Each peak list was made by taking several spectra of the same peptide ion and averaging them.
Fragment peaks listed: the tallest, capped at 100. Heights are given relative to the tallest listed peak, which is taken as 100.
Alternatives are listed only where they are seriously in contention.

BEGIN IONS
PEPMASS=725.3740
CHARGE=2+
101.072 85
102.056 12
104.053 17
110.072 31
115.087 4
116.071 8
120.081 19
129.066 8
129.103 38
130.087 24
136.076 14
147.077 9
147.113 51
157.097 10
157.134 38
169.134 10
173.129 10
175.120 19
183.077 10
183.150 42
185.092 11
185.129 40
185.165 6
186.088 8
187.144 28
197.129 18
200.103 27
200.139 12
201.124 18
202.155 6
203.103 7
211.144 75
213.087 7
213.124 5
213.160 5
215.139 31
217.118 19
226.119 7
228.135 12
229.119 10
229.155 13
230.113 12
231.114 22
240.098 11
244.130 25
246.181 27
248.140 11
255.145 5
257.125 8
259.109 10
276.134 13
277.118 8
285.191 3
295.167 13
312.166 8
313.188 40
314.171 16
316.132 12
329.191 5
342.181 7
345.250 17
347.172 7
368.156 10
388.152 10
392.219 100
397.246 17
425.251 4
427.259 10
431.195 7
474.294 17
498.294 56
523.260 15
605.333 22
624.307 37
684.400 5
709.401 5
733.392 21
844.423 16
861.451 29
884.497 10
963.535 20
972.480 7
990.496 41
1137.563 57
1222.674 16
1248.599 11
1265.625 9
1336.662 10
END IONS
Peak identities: 147.113 = y1, 246.181 = y2, 345.250 = y3, 474.294 = y4, 605.333 = y5, 733.392 = y6, 861.451 = y7, 990.496 = y8, 1137.563 = y9, 1265.625 = y10, 1336.662 = y11, 185.129 = b2, 313.188 = b3, 129.103 = y1-H2O, 130.087 = y1-NH3, 229.155 = y2-NH3, 844.423 = y7-NH3, 972.480 = y8-H2O, 1248.599 = y10-NH3, 624.307 = y10-H2O^2+, 157.134 = a2, 285.191 = a3, 347.172 = internal-AQF, 101.072 = Q immonium, 102.056 = E immonium, 104.053 = M immonium, 120.081 = F immonium
Best candidate: IAQFEQQMEVVK
Certainty: very high, 99%
Mods: none; Chemical formula: C64H104N16O20S; Monoisotopic mass: 1448.7334 Da; Intensity explained: 43%; Source protein: Uncharacterized protein YjfJ (yjfJ, P0AF78); Organism: Escherichia coli; Order taken from the database: none

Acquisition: The sample was taken from Escherichia coli. MS/MS fragmentation: HCD.